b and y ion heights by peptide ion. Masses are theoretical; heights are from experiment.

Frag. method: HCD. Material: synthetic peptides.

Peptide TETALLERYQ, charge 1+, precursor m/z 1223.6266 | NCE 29
147.076=3 "y1"
231.098=5 "b2"
310.140=12 "y2"
332.145=6 "b3"
403.182=20 "b4"
466.241=73 "y3"
516.266=35 "b5"
595.283=10 "y4"
629.350=18 "b6"
708.367=6 "y5"
758.393=13 "b7"
821.452=6 "y6"
892.489=11 "y7"
914.494=77 "b8"
993.536=100 "y8"
1077.557=60 "b9"
1122.579=4 "y9"

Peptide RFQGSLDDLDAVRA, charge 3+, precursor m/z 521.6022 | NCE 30
245.132=2 "b4(2+)"
246.156=6 "y2"
266.148=1 "y5(2+)"
288.648=3 "b5(2+)"
304.177=4 "b2"
322.690=4 "y6(2+)"
345.224=14 "y3"
416.262=36 "y4"
432.235=14 "b3"
489.257=8 "b4"
531.289=100 "y5"
576.289=31 "b5"
644.373=17 "y6"
689.373=18 "b6"
759.400=16 "y7"
804.400=12 "b7"
874.427=14 "y8"
919.427=55 "b8"
987.511=1 "y9"
1147.538=2 "b10"

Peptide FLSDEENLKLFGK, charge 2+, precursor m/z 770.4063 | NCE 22
147.113=5 "y1"
204.134=27 "y2"
261.160=30 "b2"
348.192=7 "b3"
351.203=24 "y3"
463.219=11 "b4"
464.287=19 "y4"
539.301=4 "y9(2+)"
592.261=6 "b5"
592.382=11 "y5"
595.309=1 "b10(2+)"
596.814=8 "y10(2+)"
640.330=100 "y11(2+)"
696.872=23 "y12(2+)"
705.466=5 "y6"
721.304=4 "b6"
819.509=9 "y7"
835.347=3 "b7"
948.431=5 "b8"
948.551=8 "y8"
1076.526=7 "b9"
1077.594=13 "y9"
1189.610=14 "b10"
1192.621=9 "y10"
1279.653=48 "y11"
1336.678=15 "b11"
1393.700=3 "b12"

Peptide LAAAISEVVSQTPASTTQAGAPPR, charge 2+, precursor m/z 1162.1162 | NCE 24
175.119=2 "y1"
256.166=2 "b3"
272.172=2 "y2"
327.203=11 "b4"
369.224=89 "y3"
440.262=3 "y4"
440.287=8 "b5"
497.283=12 "y5"
527.319=3 "b6"
568.320=9 "y6"
656.361=9 "b7"
696.379=4 "y7"
755.430=25 "b8"
797.426=6 "y8"
854.498=24 "b9"
898.474=5 "y9"
941.530=7 "b10"
985.506=8 "y10"
1056.543=2 "y11"
1069.589=7 "b11"
1153.596=100 "y12"
1170.636=25 "b12"
1254.644=41 "y13"
1382.702=12 "y14"
1469.734=32 "y15"
1568.803=16 "y16"
1667.871=4 "y17"
1796.914=2 "y18"
1883.946=4 "y19"
1955.008=4 "b21"

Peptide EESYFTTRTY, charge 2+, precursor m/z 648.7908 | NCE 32
182.081=6 "y1"
259.092=16 "b2"
283.129=5 "y2"
346.124=7 "b3"
394.701=1 "y6(2+)"
439.230=7 "y3"
540.278=26 "y4"
641.325=80 "y5"
788.394=100 "y6"
951.457=23 "y7"
1014.453=3 "b8"
1038.489=48 "y8"

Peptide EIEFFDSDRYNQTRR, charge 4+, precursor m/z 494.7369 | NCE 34
175.119=27 "y1"
243.134=6 "b2"
331.220=2 "y2"
331.849=13 "y7(3+)"
337.688=2 "y5(2+)"
370.192=2 "y8(3+)"
399.202=50 "y9(3+)"
419.220=3 "y6(2+)"
437.545=42 "y10(3+)"
486.568=100 "y11(3+)"
497.270=12 "y7(2+)"
535.590=85 "y12(3+)"
554.784=1 "y8(2+)"
578.605=55 "y13(3+)"
598.300=10 "y9(2+)"
616.299=2 "y14(3+)"
651.786=3 "b10(2+)"
655.813=13 "y10(2+)"
729.348=13 "y11(2+)"
802.882=2 "y12(2+)"

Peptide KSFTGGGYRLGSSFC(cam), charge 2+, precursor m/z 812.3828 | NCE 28
179.048=77 "y1"
216.134=29 "b2"
326.117=30 "y2"
363.203=23 "b3"
413.149=5 "y3"
464.250=13 "b4"
477.743=2 "b9(2+)"
500.181=2 "y4"
521.272=7 "b5"
552.251=1 "y10(2+)"
557.202=6 "y5"
562.796=2 "b11(2+)"
578.293=5 "b6"
606.312=8 "b12(2+)"
631.285=2 "y12(2+)"
635.315=5 "b7"
649.828=22 "b13(2+)"
670.286=10 "y6"
704.819=4 "y13(2+)"
723.362=55 "b14(2+)"
748.335=4 "y14(2+)"
798.378=5 "b8"
826.388=16 "y7"
954.479=11 "b9"
989.451=8 "y8"
1046.472=16 "y9"
1067.563=6 "b10"
1103.494=30 "y10"
1124.585=5 "b11"
1160.515=100 "y11"
1211.617=2 "b12"
1261.563=78 "y12"
1298.649=4 "b13"
1408.631=60 "y13"
1445.717=12 "b14"
1495.663=92 "y14"

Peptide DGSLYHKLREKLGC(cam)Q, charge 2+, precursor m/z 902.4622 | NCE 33
147.076=85 "y1"
260.088=33 "b3"
307.107=30 "y2"
364.129=15 "y3"
373.172=15 "b4"
477.213=22 "y4"
536.235=11 "b5"
605.308=19 "y5"
634.848=52 "y10(2+)"
664.359=26 "b11(2+)"
673.294=30 "b6"
716.380=26 "y11(2+)"
720.902=56 "b12(2+)"
734.350=11 "y6"
749.412=11 "b13(2+)"
772.922=15 "y12(2+)"
801.389=22 "b7"
816.438=19 "y13(2+)"
829.428=41 "b14(2+)"
844.949=100 "y14(2+)"
890.451=44 "y7"
914.473=11 "b8"
1003.535=67 "y8"
1131.630=63 "y9"
1268.689=56 "y10"
1327.712=22 "b11"

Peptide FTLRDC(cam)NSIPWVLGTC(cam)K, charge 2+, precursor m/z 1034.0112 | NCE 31
147.113=9 "y1"
307.143=46 "y2"
408.191=21 "y3"
465.213=56 "y4"
518.309=2 "b4"
578.297=60 "y5"
602.793=3 "b10(2+)"
633.336=4 "b5"
677.365=26 "y6"
863.444=4 "y7"
960.497=83 "y8"
960.958=2 "b16(2+)"
994.441=20 "b8"
1107.525=100 "b9"
1390.657=9 "b11"
1489.726=14 "b12"
1602.810=11 "b13"

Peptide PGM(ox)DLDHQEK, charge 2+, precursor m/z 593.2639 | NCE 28
147.113=25 "y1"
302.117=25 "b3"
417.144=50 "b4"
516.227=50 "y8(2+)"
520.211=75 "b9(2+)"
541.273=100 "y4"
544.737=75 "y9(2+)"
645.255=75 "b6"
656.300=50 "y5"
769.384=50 "y6"
884.411=50 "y7"
1039.415=25 "b9"
1088.468=50 "y9"

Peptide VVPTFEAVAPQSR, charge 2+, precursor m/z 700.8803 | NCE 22
199.144=3 "b2"
487.262=8 "y4"
558.299=7 "y5"
601.812=100 "y11(2+)"
651.346=1 "y12(2+)"
657.368=3 "y6"
728.405=3 "y7"
744.393=2 "b7"
843.461=2 "b8"
857.448=3 "y8"
914.498=3 "b9"
1004.516=2 "y9"
1202.616=6 "y11"

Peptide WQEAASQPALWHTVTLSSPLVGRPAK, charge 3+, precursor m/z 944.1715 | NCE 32
147.113=4 "y1"
315.145=72 "b2"
315.203=5 "y3"
419.269=5 "y8(2+)"
444.188=32 "b3"
471.304=2 "y4"
515.225=14 "b4"
528.325=22 "y5"
586.262=8 "b5"
627.394=7 "y6"
673.294=4 "b6"
740.478=4 "y7"
781.954=17 "y15(2+)"
801.353=7 "b7"
837.531=44 "y8"
874.994=16 "y16(2+)"
924.562=27 "y9"
931.536=7 "y17(2+)"
967.055=2 "y18(2+)"
1011.595=43 "y10"
1015.581=100 "y19(2+)"
1079.610=5 "y20(2+)"
1082.526=2 "b10"
1102.560=3 "b20(2+)"
1123.126=38 "y21(2+)"
1124.679=22 "y11"
1158.645=31 "y22(2+)"
1194.163=37 "y23(2+)"
1225.726=45 "y12"
1258.685=59 "y24(2+)"
1322.714=6 "y25(2+)"
1324.795=30 "y13"
1425.842=35 "y14"
1562.901=32 "y15"
1748.981=14 "y16"
1862.065=3 "y17"
1933.102=2 "y18"